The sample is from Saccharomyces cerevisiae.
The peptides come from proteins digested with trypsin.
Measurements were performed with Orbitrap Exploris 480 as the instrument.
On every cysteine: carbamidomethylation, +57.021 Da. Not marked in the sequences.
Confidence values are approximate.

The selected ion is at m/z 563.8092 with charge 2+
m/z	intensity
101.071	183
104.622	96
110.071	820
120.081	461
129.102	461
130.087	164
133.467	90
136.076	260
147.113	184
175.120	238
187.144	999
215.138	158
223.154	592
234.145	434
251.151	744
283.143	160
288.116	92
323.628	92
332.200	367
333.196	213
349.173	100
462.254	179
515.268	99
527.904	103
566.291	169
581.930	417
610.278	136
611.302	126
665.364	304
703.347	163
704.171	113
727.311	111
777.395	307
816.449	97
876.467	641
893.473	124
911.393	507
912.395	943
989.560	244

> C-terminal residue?
Lysine (K)

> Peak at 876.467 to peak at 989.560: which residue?
Measured gap 113.093 versus residue mass 113.084: a match to leucine or isoleucine (L/I).

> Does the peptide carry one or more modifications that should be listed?
No, none.

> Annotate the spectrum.
147.11,y1+
234.15,y2+
349.17,y3+
462.25,y4+
777.40,y7+
876.47,y8+
989.56,y9+
251.15,b2+
566.29,b5+
665.36,b6+
893.47,b8+
129.10,y1-H2O+
130.09,y1-NH3+
223.15,a2+
110.07,immonium H

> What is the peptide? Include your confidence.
{"HLVSEVLDSK": "confident, 99%"}

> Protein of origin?
Altered inheritance of mitochondria protein 46, mitochondrial (AIM46, P38885), residues 129 to 138.

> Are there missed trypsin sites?
Missed sites: 0.

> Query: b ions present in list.
b2, b5, b6 and b8.

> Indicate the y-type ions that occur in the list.
y1, y2, y3, y4, y7, y8 and y9.